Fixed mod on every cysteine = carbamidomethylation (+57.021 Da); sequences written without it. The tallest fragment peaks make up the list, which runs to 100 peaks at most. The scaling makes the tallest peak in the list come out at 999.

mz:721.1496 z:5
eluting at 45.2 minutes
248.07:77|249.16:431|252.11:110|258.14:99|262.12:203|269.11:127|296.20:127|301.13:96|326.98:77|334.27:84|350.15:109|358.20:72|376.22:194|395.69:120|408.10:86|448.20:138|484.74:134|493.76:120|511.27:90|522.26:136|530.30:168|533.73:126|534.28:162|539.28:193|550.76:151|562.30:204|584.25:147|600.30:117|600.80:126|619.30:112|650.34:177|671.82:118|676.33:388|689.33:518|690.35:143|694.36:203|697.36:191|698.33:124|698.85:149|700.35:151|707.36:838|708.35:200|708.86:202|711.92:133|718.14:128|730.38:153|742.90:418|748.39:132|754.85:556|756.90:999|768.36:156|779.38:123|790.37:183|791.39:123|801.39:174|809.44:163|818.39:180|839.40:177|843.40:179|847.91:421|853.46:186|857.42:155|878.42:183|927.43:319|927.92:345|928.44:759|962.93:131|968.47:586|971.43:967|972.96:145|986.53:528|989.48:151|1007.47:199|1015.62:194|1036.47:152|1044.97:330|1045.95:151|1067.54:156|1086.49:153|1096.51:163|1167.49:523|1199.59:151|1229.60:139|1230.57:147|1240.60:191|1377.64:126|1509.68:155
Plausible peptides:
* LTVDKSRWQQGNVFSCSVMHEALHNHYTQK picked at isotope +1 (0.90)
Mods: only the fixed ones; Molecular formula: C156H238N48O47S2; Theoretical neutral mass: 3599.7150 Da; Bond coverage: 17 of 29; Order not fixed by the main ion series: T2-V3, D4-W8, Q9-G11, S17-V18, E21-L23, T28-K30
Assignments: internal SC at 248.07, internal HN at 252.11, y2-NH3 at 258.14, internal MH at 269.11, b3-H2O at 296.20, internal HY at 301.13, y3-H2O at 358.20, y3 at 376.22, y6^2 at 395.69, y4-NH3 at 522.26, y4 at 539.28, b11^2 at 650.34, y5 at 676.33, y11^2 at 689.33, y29^5 at 698.33, b12-NH3^2 at 698.85, b12^2 at 707.36, b13-NH3^2 at 748.39, y12^2 at 754.85, b13^2 at 756.90, y6 at 790.37, y14-NH3^2 at 839.40, y14^2 at 847.91, y7 at 927.43, y15^2 at 927.92, y7 13C at 928.44, y16-NH3^2 at 962.93, y16^2 at 971.43, b8 at 986.53, y17-NH3^2 at 1036.47, y17^2 at 1044.97, y27^3 at 1096.51, y10 at 1240.60, y11 at 1377.64

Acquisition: Sample species: Homo sapiens. Sample details: material: urine; method: MStern blot, Q Exactive, 75 min gradient, DDA. Enzymatic digestion was performed using trypsin. Fragmented by HCD.